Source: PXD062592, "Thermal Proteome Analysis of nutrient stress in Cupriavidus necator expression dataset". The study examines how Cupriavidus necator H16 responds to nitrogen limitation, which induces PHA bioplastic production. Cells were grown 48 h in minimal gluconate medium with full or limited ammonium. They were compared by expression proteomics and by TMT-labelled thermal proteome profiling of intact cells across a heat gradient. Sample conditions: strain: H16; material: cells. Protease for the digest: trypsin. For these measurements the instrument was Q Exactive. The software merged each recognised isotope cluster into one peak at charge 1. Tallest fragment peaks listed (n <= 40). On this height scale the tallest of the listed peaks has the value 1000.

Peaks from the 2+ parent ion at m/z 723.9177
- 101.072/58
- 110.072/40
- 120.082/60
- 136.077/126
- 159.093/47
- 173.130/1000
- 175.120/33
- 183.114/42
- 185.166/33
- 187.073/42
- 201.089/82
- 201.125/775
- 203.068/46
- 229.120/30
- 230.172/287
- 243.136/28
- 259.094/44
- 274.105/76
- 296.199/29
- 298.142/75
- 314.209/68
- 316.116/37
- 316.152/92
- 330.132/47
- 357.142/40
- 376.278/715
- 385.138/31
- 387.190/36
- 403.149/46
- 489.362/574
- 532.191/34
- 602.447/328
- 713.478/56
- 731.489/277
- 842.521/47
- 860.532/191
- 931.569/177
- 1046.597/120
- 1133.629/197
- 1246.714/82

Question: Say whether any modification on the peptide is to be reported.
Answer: Affirmative: a TMT 6/10/11-plex tag on K11.

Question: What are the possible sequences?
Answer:
1. TVLSDAEELLK[+229.1629] | very strong

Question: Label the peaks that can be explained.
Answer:
173.130	a2
183.114	b2-H2O
187.073	int DA
201.089	int AE
201.125	b2
203.068	int SD
230.172	whole tag
243.136	int EL
259.094	int EE
274.105	int SDA
296.199	b3-H2O
298.142	int LSD-H2O
314.209	b3
316.116	int DAE
316.152	int LSD
330.132	int AEE
376.278	y1
387.190	int LSDA
403.149	int SDAE
489.362	y2
602.447	y3
713.478	y4-H2O
731.489	y4
842.521	y5-H2O
860.532	y5
931.569	y6
1046.597	y7
1133.629	y8
1246.714	y9

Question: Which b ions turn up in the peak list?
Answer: b2 and b3.

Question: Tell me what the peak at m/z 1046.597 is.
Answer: That's y7 at m/z 1046.597, in other words the last 7 residues (DAEELLK), charge 1+.